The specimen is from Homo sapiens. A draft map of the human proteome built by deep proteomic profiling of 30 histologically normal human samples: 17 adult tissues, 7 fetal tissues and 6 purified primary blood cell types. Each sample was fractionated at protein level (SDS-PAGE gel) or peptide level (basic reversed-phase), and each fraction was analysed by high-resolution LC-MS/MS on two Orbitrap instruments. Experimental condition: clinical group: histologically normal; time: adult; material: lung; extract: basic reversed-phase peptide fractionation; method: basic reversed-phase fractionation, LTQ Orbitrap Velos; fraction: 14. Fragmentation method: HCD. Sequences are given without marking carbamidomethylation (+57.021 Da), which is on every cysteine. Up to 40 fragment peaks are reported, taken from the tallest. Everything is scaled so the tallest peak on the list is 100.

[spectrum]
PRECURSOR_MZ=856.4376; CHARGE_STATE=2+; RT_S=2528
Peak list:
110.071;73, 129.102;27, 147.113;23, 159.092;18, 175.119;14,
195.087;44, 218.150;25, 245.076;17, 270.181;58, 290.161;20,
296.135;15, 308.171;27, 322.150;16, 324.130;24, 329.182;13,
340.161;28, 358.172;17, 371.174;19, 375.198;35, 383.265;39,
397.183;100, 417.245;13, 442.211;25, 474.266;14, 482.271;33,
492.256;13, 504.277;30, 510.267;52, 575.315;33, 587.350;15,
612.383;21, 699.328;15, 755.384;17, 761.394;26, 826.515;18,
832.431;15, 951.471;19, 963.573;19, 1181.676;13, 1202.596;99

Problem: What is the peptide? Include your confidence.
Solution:
1. TTHGLPCLAWASAQAK (99%)

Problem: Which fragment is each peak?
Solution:
* 397.183 = b4
* 1202.596 = y11
* 110.071 = H immonium
* 510.267 = b5
* 195.087 = internal HG
* 482.271 = a5
* 575.315 = y6
* 504.277 = y5
* 340.161 = b3
* 129.102 = y1-H2O
* 308.171 = internal HGL
* 761.394 = y7
* 442.211 = internal PCLA
* 218.150 = y2
* 147.113 = y1
* 371.174 = internal LPC
* 951.471 = b9
* 159.092 = W immonium
* 358.172 = internal ASAQ
* 755.384 = y14(2+)
* 322.150 = b3-H2O
* 832.431 = y8
* 296.135 = internal THG
* 699.328 = internal PCLAWA
* 492.256 = b5-H2O
* 417.245 = y4
* 329.182 = y3-NH3

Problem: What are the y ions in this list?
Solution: y1, y2, y4, y5, y6, y7, y8, y11 and y14.

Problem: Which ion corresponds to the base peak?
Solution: The peak at m/z 397.183 belongs to b4, i.e. the first 4 residues (TTHG), charge 1+.

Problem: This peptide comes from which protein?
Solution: Prothrombin (F2, P00734), residues 228 to 243.

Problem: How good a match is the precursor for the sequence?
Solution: A theoretical m/z of 856.4329 puts the error at +5.5 ppm.